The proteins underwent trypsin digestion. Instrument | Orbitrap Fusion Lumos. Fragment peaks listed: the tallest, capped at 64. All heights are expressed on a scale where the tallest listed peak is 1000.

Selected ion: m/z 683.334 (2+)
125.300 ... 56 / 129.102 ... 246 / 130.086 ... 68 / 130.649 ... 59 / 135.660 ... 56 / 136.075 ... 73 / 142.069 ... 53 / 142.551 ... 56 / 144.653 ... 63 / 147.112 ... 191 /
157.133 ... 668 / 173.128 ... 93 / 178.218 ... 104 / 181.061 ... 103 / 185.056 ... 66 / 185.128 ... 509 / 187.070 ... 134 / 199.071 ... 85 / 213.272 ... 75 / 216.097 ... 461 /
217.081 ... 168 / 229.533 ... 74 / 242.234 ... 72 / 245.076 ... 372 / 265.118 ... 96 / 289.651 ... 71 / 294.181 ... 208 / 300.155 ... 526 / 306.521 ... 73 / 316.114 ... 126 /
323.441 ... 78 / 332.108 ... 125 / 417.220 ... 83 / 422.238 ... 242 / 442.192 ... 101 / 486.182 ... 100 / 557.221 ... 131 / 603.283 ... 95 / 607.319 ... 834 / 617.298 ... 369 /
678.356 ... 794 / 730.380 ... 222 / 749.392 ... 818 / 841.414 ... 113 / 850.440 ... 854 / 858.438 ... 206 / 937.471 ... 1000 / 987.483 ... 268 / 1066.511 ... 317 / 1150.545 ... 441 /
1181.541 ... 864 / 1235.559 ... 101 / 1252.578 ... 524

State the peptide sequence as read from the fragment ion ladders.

The precursor's neutral mass is 1364.653 Da, given m/z 683.334 and charge 2+.

Series: y; read from: C-terminus; start: water plus a proton (19.018):
y1 147.112: +128.094 = K
y2 294.181: +147.069 = F
y3 422.238: +128.057 = Q
y5 607.319: +185.081 = perhaps A + N, or G + Q (order unknown)
y6 678.356: +71.037 = A
y7 749.392: +71.036 = A
y8 850.440: +101.048 = T
y9 937.471: +87.031 = S
y10 1066.511: +129.040 = E
y11 1181.541: +115.030 = D
y12 1252.578: +71.037 = A
Subtract the last y ion from the whole peptide (MH+): 113.08 = L/I

b series, read from the N-terminus, starting from a proton (1.007):
b2 185.128: +184.121 = perhaps A + L/I (order unknown)
b3 300.155: +115.027 = D

These steps get as far as LADESTAA{185.081}QFK, leaving the gaps open. L is written for L/I.

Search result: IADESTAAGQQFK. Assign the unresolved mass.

GQ accounts for the 185.081 gap (calc. 185.080).
Whole peptide: calculated 1364.657 Da, measured 1364.653.

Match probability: 99%
Ion assignments: 129.10 [y1-H2O+] | 130.09 [y1-NH3+] | 147.11 [y1+] | 157.13 [a2+] | 185.13 [b2+] | 187.07 [internal AD] | 199.07 [internal ES-H2O] | 217.08 [internal ES] | 245.08 [internal DE] | 294.18 [y2+] | 300.16 [b3+] | 316.11 [internal ADE] | 332.11 [internal DES] | 422.24 [y3+] | 607.32 [y5+] | 678.36 [y6+] | 749.39 [y7+] | 850.44 [y8+] | 937.47 [y9+] | 1066.51 [y10+] | 1181.54 [y11+] | 1235.56 [y12-NH3+] | 1252.58 [y12+]